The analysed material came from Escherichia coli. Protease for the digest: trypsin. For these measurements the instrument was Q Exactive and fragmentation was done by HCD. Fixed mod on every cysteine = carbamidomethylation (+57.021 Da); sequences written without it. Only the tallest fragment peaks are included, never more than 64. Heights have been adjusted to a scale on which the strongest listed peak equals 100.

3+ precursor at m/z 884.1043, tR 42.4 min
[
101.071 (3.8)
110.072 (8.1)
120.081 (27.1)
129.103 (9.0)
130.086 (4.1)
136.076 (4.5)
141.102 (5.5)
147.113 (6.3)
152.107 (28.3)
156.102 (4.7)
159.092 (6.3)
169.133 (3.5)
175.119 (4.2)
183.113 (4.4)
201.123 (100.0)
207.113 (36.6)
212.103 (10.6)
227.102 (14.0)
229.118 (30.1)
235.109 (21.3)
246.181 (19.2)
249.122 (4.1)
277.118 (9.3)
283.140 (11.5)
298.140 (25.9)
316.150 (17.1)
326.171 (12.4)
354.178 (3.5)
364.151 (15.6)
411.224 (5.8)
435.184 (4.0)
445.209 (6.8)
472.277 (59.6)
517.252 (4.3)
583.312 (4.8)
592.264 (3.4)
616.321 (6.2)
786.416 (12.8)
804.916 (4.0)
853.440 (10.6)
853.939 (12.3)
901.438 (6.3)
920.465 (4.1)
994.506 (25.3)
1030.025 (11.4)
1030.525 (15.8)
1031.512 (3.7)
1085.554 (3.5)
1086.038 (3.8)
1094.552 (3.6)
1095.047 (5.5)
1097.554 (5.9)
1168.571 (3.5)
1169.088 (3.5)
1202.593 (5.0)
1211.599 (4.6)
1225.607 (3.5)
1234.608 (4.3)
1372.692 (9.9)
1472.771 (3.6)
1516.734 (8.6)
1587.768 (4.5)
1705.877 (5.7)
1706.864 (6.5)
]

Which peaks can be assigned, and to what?
y1 (147.113), y2 (246.181), y4 (472.277), y6 (786.416), y7 (901.438), y8 (1097.554), y9 (1225.607), y10 (1372.692), y12^2+ (804.916), y13 (1705.877), y13^2+ (853.440), y16^2+ (994.506), y17^2+ (1030.025), y18^2+ (1094.552), y20^2+ (1211.599), b2 (229.118), b3 (316.150), b5 (592.264), y1-H2O (129.103), y1-NH3 (130.086), y5-NH3 (583.312), y18-H2O^2+ (1085.554), y18-NH3^2+ (1086.038), y20-H2O^2+ (1202.593), b3-H2O (298.140), b4-H2O (445.209), a2 (201.123), int SF-CO (207.113), int PN (212.103), int PE (227.102), int SF (235.109), int FE-CO (249.122), int FE (277.118), int APN (283.140), int PEV (326.171), int APNA (354.178), int SFE (364.151), int PNAPH (517.252), int PNAPHV (616.321), imm Q (101.071), imm H (110.072), imm F (120.081), imm W (159.092), y13^2+ iso1 (853.939), y17^2+ iso1 (1030.525), y18^2+ iso1 (1095.047)

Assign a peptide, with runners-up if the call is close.
DISFEAPNAPHVFQK[Crotonyl]DWQPEVK
Confidence: 99%

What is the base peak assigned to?
At m/z 201.123 the ion is a2, which denotes the first 2 residues (DI), charge 1+, minus CO.